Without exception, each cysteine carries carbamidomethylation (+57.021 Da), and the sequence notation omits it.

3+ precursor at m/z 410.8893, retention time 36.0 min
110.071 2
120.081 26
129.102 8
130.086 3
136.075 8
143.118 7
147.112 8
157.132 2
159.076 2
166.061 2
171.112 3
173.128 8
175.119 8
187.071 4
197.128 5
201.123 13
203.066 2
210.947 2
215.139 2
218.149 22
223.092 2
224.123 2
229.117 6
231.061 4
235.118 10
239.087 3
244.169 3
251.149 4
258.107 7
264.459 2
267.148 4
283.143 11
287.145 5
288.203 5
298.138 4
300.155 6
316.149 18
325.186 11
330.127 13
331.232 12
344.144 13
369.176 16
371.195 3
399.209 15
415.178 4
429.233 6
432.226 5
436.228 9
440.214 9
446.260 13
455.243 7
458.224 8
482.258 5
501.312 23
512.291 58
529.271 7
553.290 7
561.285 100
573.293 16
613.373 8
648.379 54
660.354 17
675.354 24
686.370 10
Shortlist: {"LSLDAAVDDIAK": "confident, 98%"}
Share of listed intensity explained: 40%; Protein: pyruvate decarboxylase (PPAR00522_LOCUS19080, A0A7S0VED7); Protein positions: 197-208; Order taken from the database: L1-S2, L3-D4
Fragment assignments: 561.29 -> y(5) | 218.15 -> y(2) | 316.15 -> internal SLD | 660.35 -> y(6) | 330.13 -> internal VDD | 446.26 -> y(4) | 344.14 -> internal DDI | 201.12 -> b(2) | 331.23 -> y(3) | 147.11 -> y(1) | 173.13 -> a(2) | 129.10 -> y(1)-H2O | 258.11 -> internal DAA | 300.16 -> internal LDA | 429.23 -> b(4) | 482.26 -> b(5)-H2O | 415.18 -> internal DDIA | 298.14 -> internal SLD-H2O | 130.09 -> y(1)-NH3

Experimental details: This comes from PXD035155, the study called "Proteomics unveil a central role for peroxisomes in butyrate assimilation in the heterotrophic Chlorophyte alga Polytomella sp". Sample species: Polytomella sp. SAG 198.80. Total cell proteins stacked in 12% SDS-PAGE, in-gel trypsin digestion; nanoLC-MS/MS on Ultimate 3000 RSLCnano with C18 column (80 min gradient) and Q Exactive HF; label-free MS1 quantification. The sample: strain: SAG 198.80; material: cells; medium: HBP medium with butyrate (1 gC/L); time: exponential growth phase. Peptides were produced with trypsin as the protease. MS used: Q Exactive HF.